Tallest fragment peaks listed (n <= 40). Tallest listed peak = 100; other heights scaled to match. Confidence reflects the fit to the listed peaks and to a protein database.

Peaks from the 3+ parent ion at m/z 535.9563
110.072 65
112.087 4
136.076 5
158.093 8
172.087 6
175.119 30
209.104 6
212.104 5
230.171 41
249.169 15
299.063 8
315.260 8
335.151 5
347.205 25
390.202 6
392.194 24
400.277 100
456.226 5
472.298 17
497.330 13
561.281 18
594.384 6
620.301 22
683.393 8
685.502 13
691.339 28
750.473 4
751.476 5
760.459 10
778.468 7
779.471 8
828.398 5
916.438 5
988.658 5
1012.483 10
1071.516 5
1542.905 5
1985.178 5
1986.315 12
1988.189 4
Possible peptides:
- (tmt)-LGPPPSHASADATR (confidence 0.99)
PTMs: a TMT 6/10/11-plex tag on the N-terminus | Calculated monoisotopic mass: 1604.8474 Da | Precursor mass error: -0.2 ppm | Share of listed intensity explained: 68% | Protein: PWWP domain-containing DNA repair factor 3A (PWWP3A, Q2TAK8) | Position in protein: 345-358 | Measured neutral mass: 1604.847 Da
Peak annotations: 175.119: y1 +R; 347.205: y3 +AT; 620.301: y6 +SAD; 691.339: y7 +A; 828.398: y8 +H; 1012.483: y10 +PS; 400.277: b2 +(tmt)-LG; 497.330: b3 +P; 594.384: b4 +P; 778.468: b6 +PS; 158.093: y1-17; 760.459: b6-18; 315.260: a1; 750.473: a6; 209.104: int HA; 110.072: Imm-H; 112.087: Imm-R-17; 230.171: tag ion

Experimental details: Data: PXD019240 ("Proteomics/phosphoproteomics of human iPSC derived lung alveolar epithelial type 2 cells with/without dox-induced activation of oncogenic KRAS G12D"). The sample was obtained from Homo sapiens. Conditions of this sample: strain: iPSC line with NKX2-1 GFP and SFTPC tdTomato reporters; material: iPSC-derived alveolar epithelial type 2 cells; genotype: doxycycline-inducible KRAS G12D in AAVS1; extract: whole proteome; tmt mix: doxycycline vs vehicle. Digestion was done with trypsin. The instrument used was Q Exactive HF-X. Multiply charged fragments may be listed at their singly charged m/z, since the data were charge-deconvoluted.